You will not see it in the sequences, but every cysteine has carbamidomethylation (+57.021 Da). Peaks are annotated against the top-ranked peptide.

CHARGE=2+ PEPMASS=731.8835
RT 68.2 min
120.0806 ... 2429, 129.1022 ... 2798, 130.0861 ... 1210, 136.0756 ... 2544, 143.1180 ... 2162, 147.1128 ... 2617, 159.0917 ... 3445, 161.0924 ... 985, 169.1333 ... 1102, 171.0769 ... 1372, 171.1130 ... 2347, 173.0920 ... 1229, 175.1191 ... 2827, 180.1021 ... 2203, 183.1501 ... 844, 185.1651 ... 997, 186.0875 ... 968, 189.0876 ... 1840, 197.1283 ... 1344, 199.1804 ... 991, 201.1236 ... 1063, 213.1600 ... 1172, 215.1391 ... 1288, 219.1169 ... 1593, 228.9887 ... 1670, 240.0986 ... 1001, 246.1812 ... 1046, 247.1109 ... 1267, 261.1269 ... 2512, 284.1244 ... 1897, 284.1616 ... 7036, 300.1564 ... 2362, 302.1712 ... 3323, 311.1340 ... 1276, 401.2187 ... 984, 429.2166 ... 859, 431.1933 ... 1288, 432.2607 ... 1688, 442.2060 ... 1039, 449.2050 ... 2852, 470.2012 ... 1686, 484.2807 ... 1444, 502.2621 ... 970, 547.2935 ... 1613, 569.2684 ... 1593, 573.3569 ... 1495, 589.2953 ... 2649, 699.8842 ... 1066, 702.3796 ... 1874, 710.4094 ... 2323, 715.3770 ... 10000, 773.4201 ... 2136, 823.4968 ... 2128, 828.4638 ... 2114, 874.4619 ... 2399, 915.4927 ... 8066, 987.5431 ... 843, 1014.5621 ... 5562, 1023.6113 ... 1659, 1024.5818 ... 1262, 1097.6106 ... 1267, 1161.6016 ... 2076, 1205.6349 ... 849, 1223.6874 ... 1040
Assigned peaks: y1 +K at 147.1128; y2 +V at 246.1812; y3 +W at 432.2607; y4 +D at 547.2935; y6 +PA at 715.3770; y7 +L at 828.4638; y8 +S at 915.4927; y9 +V at 1014.5621; y10 +M[Oxidation] at 1161.6016; b2 +ST at 189.0876; b3 +L at 302.1712; b4 +M[Oxidation] at 449.2050; y1-H2O at 129.1022; y1-NH3 at 130.0861; b2-H2O at 171.0769; b3-H2O at 284.1616; b4-H2O at 431.1933; a2 at 161.0924; precursor-CH4SO^2+ at 699.8842; int. TL-H2O at 197.1283; int. SL at 201.1236; int. TL at 215.1391; int. M[Oxidation]V-CO at 219.1169; int. M[Oxidation]V at 247.1109; int. LM[Oxidation] at 261.1269; int. PAD at 284.1244; int. PADW at 470.2012; int. PADWV at 569.2684; imm W at 159.0917
Interpretation: STLM[Oxidation]VSLPADWVK, probability 0.99
Monoisotopic mass: 1461.7538 Da
Matched intensity: 58%
Bond coverage: 10 of 12
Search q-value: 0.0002
Precursor neutral mass: 1461.752 Da
Residues the ladder does not order: S1-T2, P8-A9
Looks chimeric with: IGEILGLHEDQLTALSTPER [z=3] - b2 at 171.1130; y1 at 175.1191; b3 at 300.1564; y4 at 502.2621; y5 at 589.2953; y6 at 702.3796; y7 at 773.4201; y8 at 874.4619; y9 at 987.5431

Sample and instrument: Enzymatic digestion was performed using trypsin. Acquired on Orbitrap Exploris 480 with HCD.